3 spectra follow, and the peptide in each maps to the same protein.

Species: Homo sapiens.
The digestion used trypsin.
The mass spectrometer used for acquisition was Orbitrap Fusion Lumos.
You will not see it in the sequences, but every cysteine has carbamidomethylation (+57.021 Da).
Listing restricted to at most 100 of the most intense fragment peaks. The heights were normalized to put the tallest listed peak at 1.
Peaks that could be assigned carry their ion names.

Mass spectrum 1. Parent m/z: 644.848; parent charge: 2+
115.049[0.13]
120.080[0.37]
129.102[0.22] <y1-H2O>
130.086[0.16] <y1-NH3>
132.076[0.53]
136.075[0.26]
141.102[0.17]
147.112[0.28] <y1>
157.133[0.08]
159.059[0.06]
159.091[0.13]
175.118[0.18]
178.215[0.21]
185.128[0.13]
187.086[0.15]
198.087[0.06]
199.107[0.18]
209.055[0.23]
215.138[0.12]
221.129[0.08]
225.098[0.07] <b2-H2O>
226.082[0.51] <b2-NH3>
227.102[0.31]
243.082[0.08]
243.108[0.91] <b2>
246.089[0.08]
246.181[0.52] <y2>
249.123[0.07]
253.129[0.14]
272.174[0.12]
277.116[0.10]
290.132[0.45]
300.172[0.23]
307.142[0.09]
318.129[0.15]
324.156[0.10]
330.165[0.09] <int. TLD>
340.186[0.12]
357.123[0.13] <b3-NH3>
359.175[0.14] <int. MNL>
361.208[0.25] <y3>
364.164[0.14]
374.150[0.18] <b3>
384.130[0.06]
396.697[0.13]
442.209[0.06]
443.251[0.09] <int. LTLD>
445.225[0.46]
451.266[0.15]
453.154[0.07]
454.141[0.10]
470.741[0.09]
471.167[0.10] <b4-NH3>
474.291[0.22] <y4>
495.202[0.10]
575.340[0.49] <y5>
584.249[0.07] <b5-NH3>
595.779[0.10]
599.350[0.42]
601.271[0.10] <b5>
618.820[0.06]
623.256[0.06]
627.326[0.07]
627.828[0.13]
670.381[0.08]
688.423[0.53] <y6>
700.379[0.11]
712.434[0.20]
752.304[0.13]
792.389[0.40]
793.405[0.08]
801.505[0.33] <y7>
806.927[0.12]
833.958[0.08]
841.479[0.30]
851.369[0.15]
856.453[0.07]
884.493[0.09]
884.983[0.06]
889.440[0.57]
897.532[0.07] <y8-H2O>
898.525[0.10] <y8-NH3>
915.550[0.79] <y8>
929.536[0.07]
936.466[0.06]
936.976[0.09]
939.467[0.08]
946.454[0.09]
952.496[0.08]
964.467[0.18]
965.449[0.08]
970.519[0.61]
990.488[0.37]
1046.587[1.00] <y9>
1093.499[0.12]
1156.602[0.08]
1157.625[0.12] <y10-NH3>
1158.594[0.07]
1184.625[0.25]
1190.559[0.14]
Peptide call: NQMNLLTLDVK
Estimated confidence: confident
Runners-up: none in contention
Apparently also in the isolation window: LWTPPEDYRL/2 at m/z 645.33, with b2 300.172; y3 451.266; y6 792.389; y7 889.440; y8 990.488

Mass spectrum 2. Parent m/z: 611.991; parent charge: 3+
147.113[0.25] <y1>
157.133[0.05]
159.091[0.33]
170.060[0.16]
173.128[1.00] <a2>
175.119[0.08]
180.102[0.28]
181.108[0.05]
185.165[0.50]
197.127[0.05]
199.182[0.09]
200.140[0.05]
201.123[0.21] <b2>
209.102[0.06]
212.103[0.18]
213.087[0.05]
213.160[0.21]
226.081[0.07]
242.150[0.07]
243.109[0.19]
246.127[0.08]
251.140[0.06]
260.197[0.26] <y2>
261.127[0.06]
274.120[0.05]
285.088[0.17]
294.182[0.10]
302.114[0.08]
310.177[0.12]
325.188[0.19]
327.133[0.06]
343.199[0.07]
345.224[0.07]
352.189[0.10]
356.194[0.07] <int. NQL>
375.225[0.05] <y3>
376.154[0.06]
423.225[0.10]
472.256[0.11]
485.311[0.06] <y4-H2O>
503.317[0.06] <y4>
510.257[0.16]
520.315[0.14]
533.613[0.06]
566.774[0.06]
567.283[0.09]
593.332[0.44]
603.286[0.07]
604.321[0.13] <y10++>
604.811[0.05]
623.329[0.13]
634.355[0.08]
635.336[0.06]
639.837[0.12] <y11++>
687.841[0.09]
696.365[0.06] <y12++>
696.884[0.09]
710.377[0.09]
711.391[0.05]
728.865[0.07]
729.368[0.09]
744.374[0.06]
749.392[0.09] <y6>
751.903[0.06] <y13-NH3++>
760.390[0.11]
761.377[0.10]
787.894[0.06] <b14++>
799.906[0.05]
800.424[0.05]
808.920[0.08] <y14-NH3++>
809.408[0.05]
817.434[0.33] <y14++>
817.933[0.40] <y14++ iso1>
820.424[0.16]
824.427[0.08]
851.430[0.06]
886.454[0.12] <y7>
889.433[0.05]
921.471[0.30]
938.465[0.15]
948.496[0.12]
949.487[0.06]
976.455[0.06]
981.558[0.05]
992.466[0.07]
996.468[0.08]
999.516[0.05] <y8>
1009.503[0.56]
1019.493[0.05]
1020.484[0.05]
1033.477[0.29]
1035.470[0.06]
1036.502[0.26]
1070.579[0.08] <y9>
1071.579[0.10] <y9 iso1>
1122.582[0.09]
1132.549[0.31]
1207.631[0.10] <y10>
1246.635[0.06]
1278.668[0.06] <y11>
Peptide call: TVNQLAHALHMDKDLK
Estimated confidence: confident
Runners-up: none in contention
Apparently also in the isolation window: WDTGENPIYK/2 at m/z 611.79, with b2 302.114; y2 310.177; y4 520.315; y5 634.355; y7 820.424; y8 921.471; y9 1036.502

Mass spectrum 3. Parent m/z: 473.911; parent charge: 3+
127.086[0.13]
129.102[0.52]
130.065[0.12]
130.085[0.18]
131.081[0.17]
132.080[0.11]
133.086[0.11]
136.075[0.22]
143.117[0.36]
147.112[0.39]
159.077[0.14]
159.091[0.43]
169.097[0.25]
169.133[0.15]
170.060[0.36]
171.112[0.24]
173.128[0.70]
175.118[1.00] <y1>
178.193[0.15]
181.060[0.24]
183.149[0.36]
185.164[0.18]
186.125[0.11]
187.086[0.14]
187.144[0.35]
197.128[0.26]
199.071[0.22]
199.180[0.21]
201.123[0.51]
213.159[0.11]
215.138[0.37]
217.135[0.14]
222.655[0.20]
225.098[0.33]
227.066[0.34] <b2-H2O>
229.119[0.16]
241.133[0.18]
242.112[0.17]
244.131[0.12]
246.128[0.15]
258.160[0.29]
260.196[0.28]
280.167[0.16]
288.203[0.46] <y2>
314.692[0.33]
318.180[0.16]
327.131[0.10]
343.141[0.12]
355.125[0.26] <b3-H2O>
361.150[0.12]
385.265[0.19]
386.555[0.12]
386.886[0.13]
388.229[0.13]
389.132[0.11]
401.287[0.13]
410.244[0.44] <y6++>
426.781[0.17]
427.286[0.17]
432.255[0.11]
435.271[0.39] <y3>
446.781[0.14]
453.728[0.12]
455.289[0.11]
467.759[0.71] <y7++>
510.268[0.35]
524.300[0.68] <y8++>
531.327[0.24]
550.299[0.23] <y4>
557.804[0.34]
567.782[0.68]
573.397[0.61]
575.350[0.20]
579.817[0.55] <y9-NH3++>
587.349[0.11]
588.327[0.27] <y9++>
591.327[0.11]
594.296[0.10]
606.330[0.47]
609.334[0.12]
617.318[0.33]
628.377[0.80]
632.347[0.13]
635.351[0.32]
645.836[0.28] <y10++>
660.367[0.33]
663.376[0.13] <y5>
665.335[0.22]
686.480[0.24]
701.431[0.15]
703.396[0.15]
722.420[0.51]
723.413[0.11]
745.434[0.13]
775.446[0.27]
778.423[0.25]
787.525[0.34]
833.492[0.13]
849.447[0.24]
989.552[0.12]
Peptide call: EDQIDRLDFIR
Estimated confidence: confident
Runners-up: none in contention

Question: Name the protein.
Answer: Mitofusin-1 (MFN1, Q8IWA4).

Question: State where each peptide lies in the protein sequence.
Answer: TVNQLAHALHMDKDLK (138-153), EDQIDRLDFIR (374-384), NQMNLLTLDVK (385-395).

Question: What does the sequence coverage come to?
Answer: Of the 741 residues in the protein, the peptides cover 38, or 5%.